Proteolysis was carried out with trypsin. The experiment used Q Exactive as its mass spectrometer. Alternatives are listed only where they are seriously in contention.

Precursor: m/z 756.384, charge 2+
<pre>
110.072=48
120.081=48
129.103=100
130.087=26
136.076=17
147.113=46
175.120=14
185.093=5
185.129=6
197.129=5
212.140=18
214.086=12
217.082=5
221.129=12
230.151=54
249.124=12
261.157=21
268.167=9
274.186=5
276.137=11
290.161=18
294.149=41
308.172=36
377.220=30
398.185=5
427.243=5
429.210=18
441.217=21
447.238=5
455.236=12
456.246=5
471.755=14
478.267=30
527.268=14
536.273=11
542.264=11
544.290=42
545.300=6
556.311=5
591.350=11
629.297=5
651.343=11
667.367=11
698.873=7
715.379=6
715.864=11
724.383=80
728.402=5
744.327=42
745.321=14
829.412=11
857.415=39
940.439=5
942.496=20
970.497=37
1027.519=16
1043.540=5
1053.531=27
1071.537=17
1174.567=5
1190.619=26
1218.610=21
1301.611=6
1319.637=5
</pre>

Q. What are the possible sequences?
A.
1) DKDRNDIITFM[+15.9949]K, 0.99

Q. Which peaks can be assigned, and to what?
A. {"y1": 147.11, "y2": 294.15, "y3": 441.22, "y4": 542.26, "y11^2": 698.87, "b5": 629.30, "b6": 744.33, "b7": 857.42, "b7^2": 429.21, "b8": 970.50, "b9": 1071.54, "b9^2": 536.27, "b10": 1218.61, "y1-H2O": 129.10, "y1-NH3": 130.09, "y2-CH4SO": 230.15, "y2-H2O": 276.14, "y3-CH4SO": 377.22, "y4-CH4SO": 478.27, "y5-CH4SO": 591.35, "b9-H2O": 1053.53, "b9-H2O^2": 527.27, "a7": 829.41, "a8": 942.50, "a10": 1190.62, "precursor-CH4SO^2": 724.38, "internal NDII": 456.25, "imm. F": 120.08}

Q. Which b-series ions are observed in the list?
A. b5, b6, b7, b8, b9 and b10.